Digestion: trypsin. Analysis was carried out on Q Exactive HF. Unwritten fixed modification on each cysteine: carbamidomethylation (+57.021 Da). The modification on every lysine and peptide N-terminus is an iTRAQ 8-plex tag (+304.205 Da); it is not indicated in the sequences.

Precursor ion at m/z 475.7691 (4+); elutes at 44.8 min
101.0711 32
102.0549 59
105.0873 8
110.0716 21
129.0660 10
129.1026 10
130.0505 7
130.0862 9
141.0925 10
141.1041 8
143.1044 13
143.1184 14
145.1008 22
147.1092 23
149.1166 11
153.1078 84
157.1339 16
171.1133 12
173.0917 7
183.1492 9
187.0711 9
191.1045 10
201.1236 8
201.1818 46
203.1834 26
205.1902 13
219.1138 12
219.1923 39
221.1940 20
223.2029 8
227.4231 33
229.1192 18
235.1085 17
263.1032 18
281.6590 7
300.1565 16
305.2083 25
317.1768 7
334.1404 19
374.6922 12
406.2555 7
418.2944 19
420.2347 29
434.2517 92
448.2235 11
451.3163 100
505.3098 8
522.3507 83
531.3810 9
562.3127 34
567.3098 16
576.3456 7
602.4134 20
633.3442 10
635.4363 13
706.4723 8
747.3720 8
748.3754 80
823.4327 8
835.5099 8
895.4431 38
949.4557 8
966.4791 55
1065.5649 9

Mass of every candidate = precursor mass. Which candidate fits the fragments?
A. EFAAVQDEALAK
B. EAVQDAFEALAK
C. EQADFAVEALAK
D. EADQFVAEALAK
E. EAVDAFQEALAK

Choice C, EQADFAVEALAK. b and y ion matches: 7 for A, 7 for B, 11 for C, 9 for D and 7 for E.

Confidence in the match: high, 99%
Ion assignments: [(451.3163, "y1+"), (522.3507, "y2+"), (635.4363, "y3+"), (706.4723, "y4+"), (835.5099, "y5+"), (434.2517, "b1+"), (562.3127, "b2+"), (633.3442, "b3+"), (748.3754, "b4+"), (895.4431, "b5+"), (966.4791, "b6+"), (949.4557, "b6-NH3+"), (406.2555, "a1+"), (300.1565, "int. AVE"), (334.1404, "int. ADF"), (101.0711, "imm Q"), (102.0549, "imm E")]